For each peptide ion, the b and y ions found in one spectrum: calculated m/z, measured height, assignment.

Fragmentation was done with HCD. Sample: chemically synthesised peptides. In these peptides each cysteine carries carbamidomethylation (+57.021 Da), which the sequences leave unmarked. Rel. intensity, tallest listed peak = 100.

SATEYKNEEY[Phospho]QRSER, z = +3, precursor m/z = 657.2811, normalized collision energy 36
159.076	46	b2
175.119	26	y1
260.124	21	b3
274.151	1	y4(2+)
304.162	4	y2
338.180	4	y5(2+)
389.167	8	b4
391.194	11	y3
459.695	15	y6(2+)
524.216	16	y7(2+)
547.295	1	y4
588.738	13	y8(2+)
645.759	100	y9(2+)
709.807	77	y10(2+)
791.338	91	y11(2+)
794.368	1	b7
855.860	27	y12(2+)
898.362	9	b14(2+)
906.383	50	y13(2+)
918.383	8	y6
941.902	5	y14(2+)
1047.426	4	y7
1176.468	6	y8
1290.511	6	y9

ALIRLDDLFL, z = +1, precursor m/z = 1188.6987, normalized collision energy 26
454.314	4	b4
567.398	4	b5
682.425	36	b6
797.452	100	b7
910.536	6	b8
1057.604	11	b9

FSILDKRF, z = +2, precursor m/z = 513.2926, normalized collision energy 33
235.108	30	b2
322.187	3	y2
339.700	15	y5(2+)
348.192	1	b3
396.242	30	y6(2+)
430.753	7	b7(2+)
439.758	76	y7(2+)
450.282	37	y3
565.309	21	y4
678.393	100	y5
791.477	48	y6
860.499	4	b7
878.509	49	y7

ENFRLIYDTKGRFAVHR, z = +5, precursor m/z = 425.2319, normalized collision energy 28
175.119	17	y1
312.178	4	y2
324.195	4	y8(3+)
357.877	100	y9(3+)
396.220	18	y10(3+)
411.246	3	y3
421.741	56	y7(2+)
450.574	88	y11(3+)
482.283	3	y4
485.788	30	y8(2+)
488.269	13	y12(3+)
525.963	5	y13(3+)
536.312	44	y9(2+)
547.262	1	b4
593.826	45	y10(2+)
629.352	2	y5
660.346	1	b5
675.357	25	y11(2+)
731.899	2	y12(2+)
773.430	2	b6

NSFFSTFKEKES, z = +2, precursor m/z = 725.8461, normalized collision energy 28
106.050	3	y1
202.082	56	b2
235.092	5	y2
349.151	100	b3
363.187	21	y3
478.240	12	y8(2+)
492.230	15	y4
551.774	15	y9(2+)
608.803	10	b10(2+)
620.325	24	y5
625.309	50	y10(2+)
668.825	31	y11(2+)
673.325	75	b11(2+)
767.393	22	y6
868.441	43	y7
955.473	80	y8
1088.505	17	b9
1102.542	79	y9
1216.600	10	b10
1249.610	29	y10

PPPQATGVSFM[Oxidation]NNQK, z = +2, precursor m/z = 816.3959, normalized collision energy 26
147.113	2	y1
195.113	5	b2
275.171	2	y2
389.214	2	y3
420.224	4	b4
491.261	5	b5
503.257	2	y4
592.309	4	b6
650.293	2	y5
719.343	42	y13(2+)
748.399	10	b8
767.870	100	y14(2+)
797.361	2	y6
835.431	2	b9
884.393	9	y7
982.499	2	b10
983.461	2	y8
1040.483	5	y9
1129.535	2	b11
1141.531	5	y10
1212.568	6	y11
1437.679	13	y13

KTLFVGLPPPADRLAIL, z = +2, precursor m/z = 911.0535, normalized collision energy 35
230.150	3	b2
343.234	3	b3
483.293	3	y9(2+)
490.302	4	b4
531.819	3	y10(2+)
585.408	13	y5
589.371	6	b5
646.392	4	b6
759.476	15	b7
856.529	1	b8
868.525	4	y8
965.578	11	y9
1062.631	100	y10
1175.715	5	y11
1232.736	24	y12
1331.805	8	y13
1478.873	2	y14

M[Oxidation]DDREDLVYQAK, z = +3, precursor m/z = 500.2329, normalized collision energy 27
147.113	7	y1
218.150	14	y2
255.140	7	y4(2+)
263.070	3	b2
304.674	9	y5(2+)
332.124	1	b5(2+)
346.208	8	y3
361.216	1	y6(2+)
389.637	25	b6(2+)
446.179	7	b7(2+)
495.713	2	b8(2+)
509.272	100	y4
561.301	5	y9(2+)
608.340	43	y5
618.815	19	y10(2+)
663.240	1	b5
676.328	29	y11(2+)
721.424	10	y6
778.267	25	b6
836.451	2	y7
891.351	24	b7
990.420	4	b8

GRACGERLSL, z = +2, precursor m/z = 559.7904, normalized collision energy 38
132.102	32	y1
214.130	26	b2
219.134	42	y2
285.167	11	b3
394.185	84	b7(2+)
445.198	26	b4
450.727	11	b8(2+)
488.319	21	y4
494.243	37	b9(2+)
502.219	21	b5
617.362	5	y5
631.262	53	b6
674.383	53	y6
834.414	58	y7
905.451	100	y8

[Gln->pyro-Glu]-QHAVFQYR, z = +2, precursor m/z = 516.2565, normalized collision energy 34
175.119	11	y1
249.098	100	b2
320.135	79	b3
338.182	9	y2
392.211	3	y6(2+)
419.204	18	b4
460.741	3	y7(2+)
466.241	16	y3
566.272	2	b5
613.309	58	y4
694.331	1	b6
712.378	30	y5
783.415	39	y6